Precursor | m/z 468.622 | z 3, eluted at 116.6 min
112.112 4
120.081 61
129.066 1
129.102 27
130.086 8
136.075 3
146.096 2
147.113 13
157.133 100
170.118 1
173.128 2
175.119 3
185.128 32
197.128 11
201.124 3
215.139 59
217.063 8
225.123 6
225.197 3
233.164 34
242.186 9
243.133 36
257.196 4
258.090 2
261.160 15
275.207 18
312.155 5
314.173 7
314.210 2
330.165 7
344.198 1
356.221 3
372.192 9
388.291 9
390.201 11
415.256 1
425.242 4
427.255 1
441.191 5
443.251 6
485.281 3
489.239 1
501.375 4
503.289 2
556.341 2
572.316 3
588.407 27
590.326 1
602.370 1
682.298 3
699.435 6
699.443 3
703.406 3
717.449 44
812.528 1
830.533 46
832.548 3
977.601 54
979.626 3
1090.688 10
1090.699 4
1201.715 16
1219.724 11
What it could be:
- ALELFLESLLKK (0.99)
Calculated monoisotopic mass: 1402.8436 Da | Cleavages seen: 10 of 11 | Organism: Homo sapiens | Neutral mass: 1402.844 Da
Interpreted peaks: 147.113 [y1 +K], 275.207 [y2 +K], 388.291 [y3 +L], 501.375 [y4 +L], 588.407 [y5 +S], 717.449 [y6 +E], 830.533 [y7 +L], 977.601 [y8 +F], 1090.688 [y9 +L], 1219.724 [y10 +E], 185.128 [b2 +AL], 314.173 [b3 +E], 427.255 [b4 +L], 129.102 [y1-H2O], 130.086 [y1-NH3], 257.196 [y2-H2O], 699.443 [y6-H2O], 812.528 [y7-H2O], 1201.715 [y10-H2O], 157.133 [a2], 173.128 [SL-CO internal], 201.124 [SL internal], 215.139 [LE-CO internal], 225.123 [LE-H2O internal], 233.164 [LF-CO internal], 242.186 [LK internal], 243.133 [LE internal], 261.160 [LF internal], 312.155 [LES-H2O internal], 314.210 [SLL internal], 330.165 [LES internal], 372.192 [ELF-H2O internal], 390.201 [ELF internal], 443.251 [LESL internal], 503.289 [LELF internal], 120.081 [immonium F]

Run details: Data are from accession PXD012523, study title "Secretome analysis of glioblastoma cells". The biological source of the sample is Homo sapiens. Sample conditions: strain: LN308 glioblastoma cell line; material: conditioned medium (secretome); medium: serum-free DMEM; extract: ethanol-precipitated proteins, tryptic digest. Cleavage enzyme: trypsin. MS/MS acquired on Q Exactive.